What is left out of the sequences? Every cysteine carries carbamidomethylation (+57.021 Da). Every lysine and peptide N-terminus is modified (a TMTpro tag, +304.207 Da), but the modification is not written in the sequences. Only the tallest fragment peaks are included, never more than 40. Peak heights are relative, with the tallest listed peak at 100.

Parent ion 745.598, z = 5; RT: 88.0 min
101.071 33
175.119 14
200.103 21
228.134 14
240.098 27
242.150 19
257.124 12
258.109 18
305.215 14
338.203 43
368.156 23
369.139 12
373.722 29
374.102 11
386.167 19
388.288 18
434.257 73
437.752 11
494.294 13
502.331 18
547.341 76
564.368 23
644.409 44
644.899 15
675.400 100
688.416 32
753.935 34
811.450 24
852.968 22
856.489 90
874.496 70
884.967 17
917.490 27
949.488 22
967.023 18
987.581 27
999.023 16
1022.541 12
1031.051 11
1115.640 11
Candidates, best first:
- ELQAQLQEQQVQVEM(+15.99)DMSKPDLTAALR - very high, 98%
PTMs: oxidation on M15
Chemical formula: C146[13C]14H269N39[15N]4O53S2
Monoisotopic mass: 3722.9468 Da
Cleavages seen: 16 of 26
Species: Mus musculus
Precursor neutral mass: 3722.954 Da
Order not fixed by the main ion series: A4-Q5, E8-Q12, P20-D21, L22-L26
Fragment assignments: 175.12 y1; 644.41 y6; 856.49 y8; 644.90 y9^2; 688.42 y10^2; 753.94 y11^2; 811.45 y12^2; 884.97 y13^2; 949.49 y14^2; 999.02 y15^2; 434.26 b1; 547.34 b2; 675.40 b3; 874.50 b5; 987.58 b6; 1115.64 b7; 852.97 y13-CH4SO^2; 917.49 y14-CH4SO^2; 967.02 y15-CH4SO^2; 200.10 int QA; 228.13 int QV; 240.10 int QE-H2O; 242.15 int LQ; 257.12 int QQ; 258.11 int QE; 368.16 int QEQ-H2O; 386.17 int QEQ; 101.07 imm Q; 305.22 whole tag

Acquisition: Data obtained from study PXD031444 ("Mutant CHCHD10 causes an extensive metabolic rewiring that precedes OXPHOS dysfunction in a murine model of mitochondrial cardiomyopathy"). Derived from Mus musculus. Conditions of this sample: material: heart. Cleavage enzyme: trypsin. Fragmentation by HCD; spectra measured on Orbitrap Fusion Lumos.